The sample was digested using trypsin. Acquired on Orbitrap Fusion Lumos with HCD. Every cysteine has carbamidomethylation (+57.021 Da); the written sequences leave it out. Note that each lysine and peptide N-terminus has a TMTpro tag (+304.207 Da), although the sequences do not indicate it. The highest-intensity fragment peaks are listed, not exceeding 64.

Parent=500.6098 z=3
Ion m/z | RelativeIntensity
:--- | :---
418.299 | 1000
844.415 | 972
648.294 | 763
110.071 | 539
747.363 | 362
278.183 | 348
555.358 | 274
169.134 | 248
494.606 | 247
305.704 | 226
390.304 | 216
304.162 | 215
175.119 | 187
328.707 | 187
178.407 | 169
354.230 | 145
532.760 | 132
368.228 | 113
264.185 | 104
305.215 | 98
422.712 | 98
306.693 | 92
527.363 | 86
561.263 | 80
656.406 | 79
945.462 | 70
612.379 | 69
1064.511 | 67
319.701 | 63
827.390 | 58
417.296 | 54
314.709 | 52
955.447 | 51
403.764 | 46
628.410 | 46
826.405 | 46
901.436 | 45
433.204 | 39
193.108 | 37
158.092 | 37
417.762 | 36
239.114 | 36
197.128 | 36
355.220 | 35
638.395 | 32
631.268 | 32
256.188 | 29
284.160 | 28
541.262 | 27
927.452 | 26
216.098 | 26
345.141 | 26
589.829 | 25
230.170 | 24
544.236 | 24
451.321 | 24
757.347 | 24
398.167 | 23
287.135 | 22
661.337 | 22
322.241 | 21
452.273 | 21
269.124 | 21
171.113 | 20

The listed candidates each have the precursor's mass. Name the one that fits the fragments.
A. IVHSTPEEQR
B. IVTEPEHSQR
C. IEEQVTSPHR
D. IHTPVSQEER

D, peptide IHTPVSQEER.

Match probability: 0.99
Explained peaks:
y1: 175.12
y2: 304.16
y3: 433.20
y4: 561.26
y5: 648.29
y6: 747.36
y7: 844.42
y7++: 422.71
y8: 945.46
b1: 418.30
b2: 555.36
b2++: 278.18
b3: 656.41
b3++: 328.71
y1-NH3: 158.09
y2-NH3: 287.14
y4-NH3: 544.24
y5-NH3: 631.27
y7-H2O: 826.41
y7-NH3: 827.39
y8-H2O: 927.45
y9-H2O: 1064.51
y9-H2O++: 532.76
b3-H2O: 638.40
b3-H2O++: 319.70
b4-H2O++: 368.23
b5-H2O++: 417.76
b8-H2O++: 589.83
a1: 390.30
a2: 527.36
a3: 628.41
precursor-H2O+++: 494.61
int. PV-CO: 169.13
int. PV: 197.13
int. SQ: 216.10
int. HT: 239.11
int. PVS: 284.16
int. SQE: 345.14
int. PVSQE: 541.26
imm. H: 110.07
whole tag: 305.22